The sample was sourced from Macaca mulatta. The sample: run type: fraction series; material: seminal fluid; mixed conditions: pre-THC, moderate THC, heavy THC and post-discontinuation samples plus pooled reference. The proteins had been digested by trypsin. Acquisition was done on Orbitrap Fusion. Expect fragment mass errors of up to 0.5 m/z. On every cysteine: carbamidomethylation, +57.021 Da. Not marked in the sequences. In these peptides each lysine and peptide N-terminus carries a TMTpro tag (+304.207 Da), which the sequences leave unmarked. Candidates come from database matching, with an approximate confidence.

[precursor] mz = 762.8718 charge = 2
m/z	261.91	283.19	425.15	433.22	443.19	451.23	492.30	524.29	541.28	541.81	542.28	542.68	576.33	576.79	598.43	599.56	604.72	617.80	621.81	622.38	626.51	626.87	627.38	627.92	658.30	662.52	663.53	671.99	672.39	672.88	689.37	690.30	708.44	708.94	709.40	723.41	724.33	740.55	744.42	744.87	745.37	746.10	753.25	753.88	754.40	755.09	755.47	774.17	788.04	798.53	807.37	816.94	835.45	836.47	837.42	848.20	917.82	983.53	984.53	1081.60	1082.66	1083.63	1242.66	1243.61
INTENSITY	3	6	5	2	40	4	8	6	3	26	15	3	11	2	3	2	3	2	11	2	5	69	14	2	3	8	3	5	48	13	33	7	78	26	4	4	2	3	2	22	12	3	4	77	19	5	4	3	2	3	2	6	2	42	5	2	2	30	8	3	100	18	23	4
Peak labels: 283.19 y2+, 443.19 y3+, 542.28 y4+, 689.37 y5+, 723.41 b4+, 836.47 b5+, 983.53 b6+, 1082.66 b7+, 1242.66 b8+, 425.15 y3-H2O+, 524.29 y4-H2O+, 753.88 prec-H2O++, 690.30 y5+ M+1, 724.33 b4+ M+1, 837.42 b5+ M+1, 984.53 b6+ M+1, 1083.63 b7+ M+1, 1243.61 b8+ M+1
Call: TAMDIFVCTY
Assignment confidence: 0.99
Theoretical neutral mass: 1523.7325 Da
Share of listed intensity explained: 48%
Bonds covered: 5 of 9
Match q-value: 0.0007
From protein: Vitamin D-binding protein (GC, F6WR51)
Taxon: Macaca mulatta
Observed mass: 1523.729 Da
Specificity: one end was not made by the enzyme
Order not shown by the fragments: T1-D4, T9-Y10